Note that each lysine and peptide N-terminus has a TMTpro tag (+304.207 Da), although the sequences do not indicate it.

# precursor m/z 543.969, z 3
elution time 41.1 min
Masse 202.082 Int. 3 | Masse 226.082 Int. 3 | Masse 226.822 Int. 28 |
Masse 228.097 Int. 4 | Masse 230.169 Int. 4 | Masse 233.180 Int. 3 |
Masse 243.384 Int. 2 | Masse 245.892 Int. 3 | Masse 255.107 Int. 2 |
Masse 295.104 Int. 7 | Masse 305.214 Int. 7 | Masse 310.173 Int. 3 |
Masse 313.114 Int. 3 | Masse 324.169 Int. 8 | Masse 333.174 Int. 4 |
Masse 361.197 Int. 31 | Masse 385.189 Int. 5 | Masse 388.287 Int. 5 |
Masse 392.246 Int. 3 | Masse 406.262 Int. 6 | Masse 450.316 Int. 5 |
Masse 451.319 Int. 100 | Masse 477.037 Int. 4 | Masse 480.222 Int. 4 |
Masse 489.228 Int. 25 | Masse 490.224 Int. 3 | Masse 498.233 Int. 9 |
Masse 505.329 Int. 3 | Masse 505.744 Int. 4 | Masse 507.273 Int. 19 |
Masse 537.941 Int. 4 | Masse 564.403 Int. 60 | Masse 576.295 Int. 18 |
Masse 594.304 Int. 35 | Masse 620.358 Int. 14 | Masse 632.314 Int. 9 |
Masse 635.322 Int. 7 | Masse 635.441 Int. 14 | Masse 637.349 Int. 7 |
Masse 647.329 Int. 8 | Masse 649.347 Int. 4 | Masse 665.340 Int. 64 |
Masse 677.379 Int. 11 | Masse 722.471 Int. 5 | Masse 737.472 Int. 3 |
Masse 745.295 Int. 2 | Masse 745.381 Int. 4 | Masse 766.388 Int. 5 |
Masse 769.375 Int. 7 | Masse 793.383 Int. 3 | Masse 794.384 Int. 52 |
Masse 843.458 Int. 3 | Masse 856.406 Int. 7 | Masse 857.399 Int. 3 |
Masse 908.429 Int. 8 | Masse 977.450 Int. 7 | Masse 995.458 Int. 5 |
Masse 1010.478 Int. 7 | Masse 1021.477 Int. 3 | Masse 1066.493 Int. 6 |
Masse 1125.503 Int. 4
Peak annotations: [(202.082, "internal-NS"), (305.214, "tag ion"), (392.246, "b1"), (451.319, "y1"), (507.273, "b2"), (564.403, "y2"), (576.295, "b3-H2O"), (594.304, "b3"), (635.441, "y3"), (637.349, "a4"), (647.329, "b4-H2O"), (665.340, "b4"), (722.471, "y4"), (766.388, "a5"), (794.384, "b5"), (908.429, "b6"), (977.450, "b7-H2O"), (995.458, "b7"), (1066.493, "b8")]
Candidate sequences: {"SDSAENSAIK": "firm, 99%"}
PTMs: only the fixed ones | Monoisotopic mass: 1628.8867 Da | Share of listed intensity explained: 61% | Bond coverage: 9 of 9 | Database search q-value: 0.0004 | From protein: DNA mismatch repair protein MutL (mutL, Q6MMR0) | Stretches of unproven order: none

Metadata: Organism: Bdellovibrio bacteriovorus HD100. The sample: strain: HD100 and K-12 MG1655; material: cell pellet; genotype: wild type; medium: Ca/HEPES buffer. The protein sample was treated with trypsin for digestion. MS used: Orbitrap Fusion Lumos.